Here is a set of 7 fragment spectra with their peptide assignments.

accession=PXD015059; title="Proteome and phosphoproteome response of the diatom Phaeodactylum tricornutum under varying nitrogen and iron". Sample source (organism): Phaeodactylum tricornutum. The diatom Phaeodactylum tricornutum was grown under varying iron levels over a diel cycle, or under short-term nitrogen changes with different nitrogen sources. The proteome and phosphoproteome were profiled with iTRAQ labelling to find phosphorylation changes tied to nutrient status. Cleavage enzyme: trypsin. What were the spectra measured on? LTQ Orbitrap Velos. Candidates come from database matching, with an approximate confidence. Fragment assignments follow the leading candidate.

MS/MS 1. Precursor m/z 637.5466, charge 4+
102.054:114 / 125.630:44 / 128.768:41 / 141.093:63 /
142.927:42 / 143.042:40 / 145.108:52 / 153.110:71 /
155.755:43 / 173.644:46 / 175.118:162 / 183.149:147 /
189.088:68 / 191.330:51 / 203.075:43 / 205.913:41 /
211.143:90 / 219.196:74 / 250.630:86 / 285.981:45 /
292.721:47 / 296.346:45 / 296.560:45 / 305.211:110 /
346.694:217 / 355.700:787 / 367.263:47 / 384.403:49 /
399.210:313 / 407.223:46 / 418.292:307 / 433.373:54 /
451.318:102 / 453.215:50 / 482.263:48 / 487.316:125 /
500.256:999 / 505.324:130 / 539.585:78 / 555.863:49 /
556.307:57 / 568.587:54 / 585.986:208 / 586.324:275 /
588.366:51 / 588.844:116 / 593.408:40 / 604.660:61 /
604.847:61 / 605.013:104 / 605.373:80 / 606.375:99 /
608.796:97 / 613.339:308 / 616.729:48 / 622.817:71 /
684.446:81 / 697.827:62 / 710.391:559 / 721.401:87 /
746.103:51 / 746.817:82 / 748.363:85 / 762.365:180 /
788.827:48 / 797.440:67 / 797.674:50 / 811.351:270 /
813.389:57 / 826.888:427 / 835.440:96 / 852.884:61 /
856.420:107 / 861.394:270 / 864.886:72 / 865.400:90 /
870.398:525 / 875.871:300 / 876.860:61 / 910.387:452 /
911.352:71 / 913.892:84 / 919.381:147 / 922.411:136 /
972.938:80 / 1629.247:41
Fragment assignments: 175.118 = y1+ +R | 399.210 = y3+ +SH | 500.256 = y4+ +T | 250.630 = y4++ | 613.339 = y5+ +L | 710.391 = y6+ +P | 355.700 = y6++ | 913.892 = y15++ | 418.292 = b1+ +[iTRAQ8plex]-L | 505.324 = b2+ +S | 606.375 = b3+ +T | 721.401 = b4+ +N[Deamidated] | 811.351 = b11++ | 875.871 = b12++ +E | 919.381 = b13++ +S | 346.694 = y6-H2O++ | 876.860 = y14-NH3++ | 864.886 = y15-H3PO4++ | 922.411 = y16-H3PO4++ | 972.938 = y17-H3PO4++ | 487.316 = b2-H2O+ | 588.366 = b3-H2O+ | 762.365 = b11-H3PO4++ | 826.888 = b12-H3PO4++ | 870.398 = b13-H3PO4++ | 910.387 = b13-H2O++ | 183.149 = int(PL-CO) | 189.088 = int(ST) | 211.143 = int(PL) | 102.054 = Imm-E | 305.211 = intact tag
Candidate: [iTRAQ8plex]-LSTN[Deamidated]GS[Phospho]FREDEESPLTSHR
Assignment confidence: probable, 90%
Other candidates: none close
From protein: Uncharacterized protein (PHATRDRAFT_44638, B7FUR9); Position in protein: 746-764; Protein's organism: Phaeodactylum tricornutum; Order not shown by the fragments: G5-E11, S17-H18

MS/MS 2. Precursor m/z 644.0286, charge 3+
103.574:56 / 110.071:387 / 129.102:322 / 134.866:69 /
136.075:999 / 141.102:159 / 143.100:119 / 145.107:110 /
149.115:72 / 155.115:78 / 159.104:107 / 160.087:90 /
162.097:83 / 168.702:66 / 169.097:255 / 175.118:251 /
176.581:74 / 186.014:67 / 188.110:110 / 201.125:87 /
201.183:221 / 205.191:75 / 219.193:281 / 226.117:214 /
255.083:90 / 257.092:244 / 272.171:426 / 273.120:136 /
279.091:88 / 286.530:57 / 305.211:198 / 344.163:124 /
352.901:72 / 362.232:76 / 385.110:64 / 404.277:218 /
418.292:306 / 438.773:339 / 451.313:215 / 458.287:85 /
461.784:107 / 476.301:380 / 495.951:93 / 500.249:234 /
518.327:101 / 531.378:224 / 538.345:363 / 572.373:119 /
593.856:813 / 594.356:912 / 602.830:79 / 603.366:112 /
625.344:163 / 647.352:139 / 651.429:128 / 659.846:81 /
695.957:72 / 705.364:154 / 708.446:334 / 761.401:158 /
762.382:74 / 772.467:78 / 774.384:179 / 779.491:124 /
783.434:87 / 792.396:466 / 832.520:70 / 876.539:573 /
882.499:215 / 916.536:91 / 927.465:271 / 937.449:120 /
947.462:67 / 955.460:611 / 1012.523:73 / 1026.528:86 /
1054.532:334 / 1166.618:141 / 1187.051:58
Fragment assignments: 451.313 = y1+ +K[iTRAQ8plex] | 538.345 = y2+ +S | 651.429 = y3+ +L | 708.446 = y4+ +G | 779.491 = y5+ +A | 876.539 = y6+ +P | 438.773 = y6++ | 418.292 = b1+ +[iTRAQ8plex]-L | 705.364 = b4+ +GDN[Deamidated] | 792.396 = b5+ +S | 955.460 = b6+ +Y | 1054.532 = b7+ +V | 774.384 = b5-H2O+ | 937.449 = b6-H2O+ | 927.465 = a6+ | 1026.528 = a7+ | 226.117 = int(PAG) | 136.075 = Imm-Y | 305.211 = intact tag
Candidate: [iTRAQ8plex]-LGDN[Deamidated]SYVPAGLSK[iTRAQ8plex]
Assignment confidence: probable, 90%
Other candidates: none close
From protein: Uncharacterized protein (PHATR_46917, B5Y470); Position in protein: 64-76; Protein's organism: Phaeodactylum tricornutum; Order not shown by the fragments: G2-N4

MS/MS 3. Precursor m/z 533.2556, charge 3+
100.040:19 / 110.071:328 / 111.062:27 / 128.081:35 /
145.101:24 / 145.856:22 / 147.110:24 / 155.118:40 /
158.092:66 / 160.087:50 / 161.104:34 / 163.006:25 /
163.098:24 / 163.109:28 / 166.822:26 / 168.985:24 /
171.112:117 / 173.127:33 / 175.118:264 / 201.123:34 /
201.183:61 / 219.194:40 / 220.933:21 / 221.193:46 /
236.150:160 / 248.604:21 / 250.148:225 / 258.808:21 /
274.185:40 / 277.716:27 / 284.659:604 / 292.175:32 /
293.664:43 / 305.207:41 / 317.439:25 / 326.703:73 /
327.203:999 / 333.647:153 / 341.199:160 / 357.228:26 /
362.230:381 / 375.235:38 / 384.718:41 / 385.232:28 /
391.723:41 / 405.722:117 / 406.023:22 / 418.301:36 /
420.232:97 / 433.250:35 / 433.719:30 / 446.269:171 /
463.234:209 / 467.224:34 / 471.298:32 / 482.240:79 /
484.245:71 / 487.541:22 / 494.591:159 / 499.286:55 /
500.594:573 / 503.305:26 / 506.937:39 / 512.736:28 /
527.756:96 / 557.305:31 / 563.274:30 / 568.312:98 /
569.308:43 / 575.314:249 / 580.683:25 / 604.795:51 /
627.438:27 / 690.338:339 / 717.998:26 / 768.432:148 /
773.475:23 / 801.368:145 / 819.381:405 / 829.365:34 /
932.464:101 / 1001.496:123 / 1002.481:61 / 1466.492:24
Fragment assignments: 175.118 = y1+ +R | 274.185 = y2+ +V | 375.235 = y3+ +T | 446.269 = y4+ +A | 575.314 = y5+ +E | 690.338 = y6+ +D | 819.381 = y7+ +Q[Deamidated] | 932.464 = y8+ +I | 362.230 = b1+ +[iTRAQ8plex]-G | 499.286 = b2+ +H | 250.148 = b2++ | 333.647 = b3++ +S[Phospho] | 158.092 = y1-NH3+ | 357.228 = y3-H2O+ | 557.305 = y5-H2O+ | 801.368 = y7-H2O+ | 1001.496 = y9-H3PO4+ | 568.312 = b3-H3PO4+ | 284.659 = b3-H3PO4++ | 341.199 = b4-H3PO4++ | 405.722 = b5-H3PO4++ | 463.234 = b6-H3PO4++ | 527.756 = b7-H3PO4++ | 563.274 = b8-H3PO4++ | 471.298 = a2+ | 500.594 = parent-H3PO4+++ | 173.127 = int(TV-CO) | 201.123 = int(TV) | 110.071 = Imm-H
Candidate: [iTRAQ8plex]-GHS[Phospho]IQ[Deamidated]DEATVR
Assignment confidence: probable, 90%
Other candidates: none close
From protein: Pre-mRNA-splicing factor 38 (PTTT1_LOCUS38096, A0A8J9X7L9); Position in protein: 363-373; Protein's organism: Phaeodactylum tricornutum; Order not shown by the fragments: none

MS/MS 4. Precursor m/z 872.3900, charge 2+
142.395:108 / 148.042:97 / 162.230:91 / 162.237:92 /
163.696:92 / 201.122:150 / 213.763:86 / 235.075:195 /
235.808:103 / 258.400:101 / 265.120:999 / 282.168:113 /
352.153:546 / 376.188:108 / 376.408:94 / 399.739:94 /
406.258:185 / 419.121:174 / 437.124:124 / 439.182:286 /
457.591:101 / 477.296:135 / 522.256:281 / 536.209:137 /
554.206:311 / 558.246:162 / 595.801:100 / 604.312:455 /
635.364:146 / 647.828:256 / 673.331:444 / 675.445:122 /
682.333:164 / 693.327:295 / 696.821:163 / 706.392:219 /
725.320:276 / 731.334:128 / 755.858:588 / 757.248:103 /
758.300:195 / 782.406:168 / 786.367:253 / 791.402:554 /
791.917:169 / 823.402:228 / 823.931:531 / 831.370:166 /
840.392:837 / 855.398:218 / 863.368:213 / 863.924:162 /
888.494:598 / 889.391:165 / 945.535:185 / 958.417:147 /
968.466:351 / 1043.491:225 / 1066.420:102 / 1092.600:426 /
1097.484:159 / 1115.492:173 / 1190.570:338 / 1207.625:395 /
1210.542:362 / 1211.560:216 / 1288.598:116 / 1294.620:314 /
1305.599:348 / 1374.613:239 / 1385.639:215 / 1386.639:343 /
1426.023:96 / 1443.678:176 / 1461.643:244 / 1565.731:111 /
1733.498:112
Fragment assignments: 265.120 = y2+ +M[Oxidation]V | 352.153 = y3+ +S | 439.182 = y4+ +S | 554.206 = y5+ +D | 758.300 = y7+ +GF | 406.258 = b1+ +[iTRAQ8plex]-T | 477.296 = b2+ +A | 635.364 = b4+ +SA | 706.392 = b5+ +A | 1043.491 = b8+ +S[Phospho]LG | 1190.570 = b9+ +F | 1305.599 = b10+ +D | 201.122 = y2-CH4SO+ | 855.398 = b6-H2O+ | 888.494 = b7-H3PO4+ | 968.466 = b7-H2O+ | 945.535 = b8-H3PO4+ | 1092.600 = b9-H3PO4+ | 1207.625 = b10-H3PO4+ | 1374.613 = b11-H2O+ | 1461.643 = b12-H2O+ | 823.402 = parent-H3PO4++ | 840.392 = parent-CH4SO++
Candidate: [iTRAQ8plex]-TASAAS[Phospho]LGFDSSM[Oxidation]V
Assignment confidence: probable, 90%
Other candidates: [iTRAQ8plex]-TAS[Phospho]AASLGFDSSM[Oxidation]V (outside chance, 10%)
From protein: EH domain-containing protein (PHATRDRAFT_42442, B7FRA9); Position in protein: 730-743; Protein's organism: Phaeodactylum tricornutum; Order not shown by the fragments: S3-A4, S6-L7, M13-V14

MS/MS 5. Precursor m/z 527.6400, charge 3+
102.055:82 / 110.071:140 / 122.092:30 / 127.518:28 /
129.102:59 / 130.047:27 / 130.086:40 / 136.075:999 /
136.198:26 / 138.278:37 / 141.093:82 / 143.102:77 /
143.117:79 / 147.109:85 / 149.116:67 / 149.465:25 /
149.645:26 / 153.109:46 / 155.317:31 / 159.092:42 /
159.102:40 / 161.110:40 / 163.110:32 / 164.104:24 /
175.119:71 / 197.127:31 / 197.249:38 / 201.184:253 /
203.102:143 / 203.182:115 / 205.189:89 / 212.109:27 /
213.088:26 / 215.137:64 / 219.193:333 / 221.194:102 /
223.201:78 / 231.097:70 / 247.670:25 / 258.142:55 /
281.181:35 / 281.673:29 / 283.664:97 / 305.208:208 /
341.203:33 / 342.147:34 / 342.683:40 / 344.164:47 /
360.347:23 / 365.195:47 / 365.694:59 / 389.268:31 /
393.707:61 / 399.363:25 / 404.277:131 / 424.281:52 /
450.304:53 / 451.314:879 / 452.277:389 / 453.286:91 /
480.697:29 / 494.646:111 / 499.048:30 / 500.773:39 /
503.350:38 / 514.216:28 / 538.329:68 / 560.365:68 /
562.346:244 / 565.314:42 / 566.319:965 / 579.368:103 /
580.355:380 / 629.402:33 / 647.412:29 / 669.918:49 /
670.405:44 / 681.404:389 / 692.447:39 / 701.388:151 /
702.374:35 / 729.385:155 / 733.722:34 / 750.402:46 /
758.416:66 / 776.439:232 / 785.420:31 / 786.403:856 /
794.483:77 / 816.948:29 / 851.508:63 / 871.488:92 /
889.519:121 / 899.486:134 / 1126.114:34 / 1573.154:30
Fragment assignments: 451.314 = y1+ +K[iTRAQ8plex] | 580.355 = y2+ +E | 681.404 = y3+ +T | 341.203 = y3++ | 794.483 = y4+ +L | 851.508 = y5+ +G | 452.277 = b1+ +[iTRAQ8plex]-F | 566.319 = b2+ +N | 729.385 = b3+ +Y | 786.403 = b4+ +G | 899.486 = b5+ +L | 562.346 = y2-H2O+ | 281.673 = y2-H2O++ | 424.281 = a1+ | 538.329 = a2+ | 701.388 = a3+ | 871.488 = a5+ | 197.127 = int(LT-H2O) | 203.102 = int(TE-CO) | 215.137 = int(LT) | 231.097 = int(TE) | 102.055 = Imm-E | 136.075 = Imm-Y | 305.208 = intact tag
Candidate: [iTRAQ8plex]-FNYGLTEK[iTRAQ8plex] isolated at M+1
Assignment confidence: secure, 99%
Other candidates: none close
From protein: Small ribosomal subunit protein uS4c (rps4, A0T0H2); Position in protein: 59-66; Protein's organism: Phaeodactylum tricornutum; Order not shown by the fragments: none

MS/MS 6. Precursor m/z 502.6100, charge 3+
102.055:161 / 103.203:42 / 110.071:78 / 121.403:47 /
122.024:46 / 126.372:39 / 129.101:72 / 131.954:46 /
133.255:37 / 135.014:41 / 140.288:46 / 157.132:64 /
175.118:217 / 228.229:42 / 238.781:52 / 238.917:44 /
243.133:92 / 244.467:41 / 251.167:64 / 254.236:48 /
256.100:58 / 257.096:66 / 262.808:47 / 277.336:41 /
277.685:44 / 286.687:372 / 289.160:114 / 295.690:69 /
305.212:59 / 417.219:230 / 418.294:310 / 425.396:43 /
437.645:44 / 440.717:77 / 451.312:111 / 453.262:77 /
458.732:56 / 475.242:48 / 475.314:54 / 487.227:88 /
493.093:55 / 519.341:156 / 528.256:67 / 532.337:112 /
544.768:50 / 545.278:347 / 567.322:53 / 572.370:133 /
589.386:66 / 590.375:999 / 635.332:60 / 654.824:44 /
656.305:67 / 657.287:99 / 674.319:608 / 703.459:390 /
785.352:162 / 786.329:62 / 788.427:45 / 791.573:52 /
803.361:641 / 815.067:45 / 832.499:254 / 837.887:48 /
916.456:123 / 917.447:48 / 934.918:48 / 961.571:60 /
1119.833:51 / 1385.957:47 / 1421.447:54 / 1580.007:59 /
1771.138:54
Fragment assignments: 175.118 = y1+ +R | 289.160 = y2+ +N | 417.219 = y3+ +Q | 545.278 = y4+ +Q | 674.319 = y5+ +Q[Deamidated] | 803.361 = y6+ +E | 544.768 = y9++ +TAL | 418.294 = b1+ +[iTRAQ8plex]-L | 519.341 = b2+ +T | 590.375 = b3+ +A | 703.459 = b4+ +L | 832.499 = b5+ +E | 528.256 = y4-NH3+ | 657.287 = y5-NH3+ | 785.352 = y6-H2O+ | 786.329 = y6-NH3+ | 572.370 = b3-H2O+ | 243.133 = int(LE) | 102.055 = Imm-E | 305.212 = intact tag
Candidate: [iTRAQ8plex]-LTALEQ[Deamidated]QQNR
Assignment confidence: secure, 98%
Other candidates: none close
From protein: Uncharacterized protein (PTTT1_LOCUS37578, A0A8J9SBM9); Position in protein: 7-16; Protein's organism: Phaeodactylum tricornutum; Order not shown by the fragments: none

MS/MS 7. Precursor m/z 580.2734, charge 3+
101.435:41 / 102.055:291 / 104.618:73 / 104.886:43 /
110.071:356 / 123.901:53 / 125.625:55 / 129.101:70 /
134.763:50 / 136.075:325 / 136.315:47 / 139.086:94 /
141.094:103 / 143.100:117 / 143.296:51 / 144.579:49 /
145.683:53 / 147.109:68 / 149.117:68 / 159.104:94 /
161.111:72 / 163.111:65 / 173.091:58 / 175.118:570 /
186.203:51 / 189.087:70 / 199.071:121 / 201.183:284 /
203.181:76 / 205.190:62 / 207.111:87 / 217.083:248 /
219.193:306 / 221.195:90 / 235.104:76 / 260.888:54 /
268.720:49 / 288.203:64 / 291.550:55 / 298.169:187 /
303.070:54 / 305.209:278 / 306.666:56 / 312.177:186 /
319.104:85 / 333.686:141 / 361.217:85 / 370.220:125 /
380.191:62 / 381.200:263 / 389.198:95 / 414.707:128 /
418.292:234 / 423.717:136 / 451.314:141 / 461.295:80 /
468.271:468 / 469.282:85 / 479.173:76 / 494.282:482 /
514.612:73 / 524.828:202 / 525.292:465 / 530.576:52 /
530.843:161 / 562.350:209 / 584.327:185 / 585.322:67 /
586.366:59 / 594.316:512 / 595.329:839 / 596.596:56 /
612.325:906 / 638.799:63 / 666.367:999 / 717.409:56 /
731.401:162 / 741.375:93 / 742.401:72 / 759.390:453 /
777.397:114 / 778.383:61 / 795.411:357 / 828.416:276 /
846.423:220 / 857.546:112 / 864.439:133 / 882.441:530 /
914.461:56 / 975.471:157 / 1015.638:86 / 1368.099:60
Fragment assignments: 175.118 = y1+ +R | 312.177 = y2+ +H | 479.173 = y3+ +S[Phospho] | 468.271 = b1+ +[iTRAQ8plex]-Y | 525.292 = b2+ +G | 612.325 = b3+ +S | 759.390 = b4+ +F | 846.423 = b5+ +S | 975.471 = b6+ +Q[Deamidated] | 381.200 = y3-H3PO4+ | 494.282 = y4-H3PO4+ | 595.329 = y5-H3PO4+ | 298.169 = y5-H3PO4++ | 666.367 = y6-H3PO4+ | 333.686 = y6-H3PO4++ | 795.411 = y7-H3PO4+ | 882.441 = y8-H3PO4+ | 594.316 = b3-H2O+ | 741.375 = b4-H2O+ | 828.416 = b5-H2O+ | 584.327 = a3+ | 731.401 = a4+ | 173.091 = int(AT) | 207.111 = int(SF-CO) | 235.104 = int(SF) | 110.071 = Imm-H | 136.075 = Imm-Y | 305.209 = intact tag
Candidate: [iTRAQ8plex]-YGSFSQ[Deamidated]ATLS[Phospho]HR
Assignment confidence: probable, 90%
Other candidates: none close
From protein: Uncharacterized protein (PTTT1_LOCUS25948, A0A8J9X4I7); Position in protein: 455-466; Protein's organism: Phaeodactylum tricornutum; Order not shown by the fragments: A7-L9